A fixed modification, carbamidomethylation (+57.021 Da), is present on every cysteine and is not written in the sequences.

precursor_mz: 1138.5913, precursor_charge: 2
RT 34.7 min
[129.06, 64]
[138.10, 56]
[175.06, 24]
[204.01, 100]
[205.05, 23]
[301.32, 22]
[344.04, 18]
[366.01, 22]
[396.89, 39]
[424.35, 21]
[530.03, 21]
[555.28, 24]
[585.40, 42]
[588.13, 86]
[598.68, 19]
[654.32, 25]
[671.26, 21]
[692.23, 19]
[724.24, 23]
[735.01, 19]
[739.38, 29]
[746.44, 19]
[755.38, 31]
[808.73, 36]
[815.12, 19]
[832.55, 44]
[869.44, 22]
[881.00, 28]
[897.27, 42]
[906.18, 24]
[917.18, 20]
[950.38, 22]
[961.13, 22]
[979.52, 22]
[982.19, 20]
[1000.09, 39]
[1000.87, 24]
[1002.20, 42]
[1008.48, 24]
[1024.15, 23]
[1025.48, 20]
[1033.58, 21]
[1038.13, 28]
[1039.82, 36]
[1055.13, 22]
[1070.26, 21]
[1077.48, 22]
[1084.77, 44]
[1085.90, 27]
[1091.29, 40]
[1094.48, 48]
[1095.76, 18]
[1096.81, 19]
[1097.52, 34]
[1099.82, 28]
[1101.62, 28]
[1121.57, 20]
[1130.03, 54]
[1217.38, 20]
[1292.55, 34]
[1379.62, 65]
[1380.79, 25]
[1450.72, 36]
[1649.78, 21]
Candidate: [Acetyl]-AAKGGTVKAASGFNAAEDAQTLR 0.65; AAKGGTVK[Acetyl]AASGFNAAEDAQTLR 0.20
Identified fragments (top candidate):
m/z 175.06: y1
m/z 588.13: y5
m/z 755.38: b8
m/z 832.55: y7
m/z 869.44: a10
m/z 897.27: b10
m/z 1292.55: y12
m/z 1379.62: y13
m/z 1380.79: y13 isotope
m/z 1450.72: y14
m/z 1649.78: y16

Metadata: Species sampled: Sus scrofa domesticus. The study asks which proteins in seminal plasma extracellular vesicles relate to sperm motility in boars. Eight Duroc boars were split into high and low sperm motility groups (four each), and vesicle proteomes were compared by label-free LC-MS/MS alongside whole-transcriptome sequencing. Sample details: strain: Duroc; material: seminal plasma extracellular vesicles; method: nano-LC C18, Orbitrap Fusion Lumos, positive mode, data-dependent acquisition. Digest: trypsin. The experiment used HCD for fragmentation. The fragment scans are low resolution (about ±0.5 m/z).